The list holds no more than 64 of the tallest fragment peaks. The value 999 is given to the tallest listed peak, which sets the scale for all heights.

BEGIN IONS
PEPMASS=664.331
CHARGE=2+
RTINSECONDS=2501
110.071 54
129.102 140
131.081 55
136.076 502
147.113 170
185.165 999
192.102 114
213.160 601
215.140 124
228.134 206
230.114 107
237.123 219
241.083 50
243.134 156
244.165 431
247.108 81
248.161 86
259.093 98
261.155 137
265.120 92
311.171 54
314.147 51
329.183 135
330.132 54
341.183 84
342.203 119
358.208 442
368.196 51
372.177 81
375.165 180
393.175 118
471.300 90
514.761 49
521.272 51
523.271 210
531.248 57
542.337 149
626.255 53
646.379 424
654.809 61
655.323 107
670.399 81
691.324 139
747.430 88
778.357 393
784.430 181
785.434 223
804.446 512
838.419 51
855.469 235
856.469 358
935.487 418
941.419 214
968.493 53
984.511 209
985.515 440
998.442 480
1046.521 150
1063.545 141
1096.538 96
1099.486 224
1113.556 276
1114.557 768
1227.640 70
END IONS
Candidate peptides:
1. YTQMGTPTSITK, high
Modified residues: none
Calculated monoisotopic mass: 1326.6490 Da
Matched intensity: 28%
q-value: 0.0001
From protein: Coagulation factor XI (F11, A0A0G2K4I9)
Taxon: Rattus norvegicus
Peak labels: 129.102: y(1)-18, 136.076: Y immonium, 147.113: y(1), 237.123: a(2), 247.108: b(2)-18, 248.161: y(2), 265.120: b(2), 375.165: b(3)-18, 393.175: b(3), 523.271: y(10)-18^2, 646.379: y(6), 655.323: prec-18^2, 747.430: y(7), 804.446: y(8), 935.487: y(9), 1046.521: y(10)-17, 1063.545: y(10)
Likely interfering peptide: VLEEANQAINPK, charge 2, m/z 663.36; its peaks: 213.160: b(2), 244.165: y(2), 342.203: b(3), 358.208: y(3), 784.430: y(7), 855.469: y(8), 984.511: y(9), 1113.556: y(10)

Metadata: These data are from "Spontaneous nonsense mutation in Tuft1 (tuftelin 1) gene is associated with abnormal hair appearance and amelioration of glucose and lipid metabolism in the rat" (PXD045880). Source organism: Rattus norvegicus. The sample: strain: BXH6 recombinant inbred; material: liver; genotype: Tuft1 nonsense mutant. Peptides were produced with trypsin as the protease. The measurements used Orbitrap Exploris 480 as the mass spectrometer and HCD for fragmentation.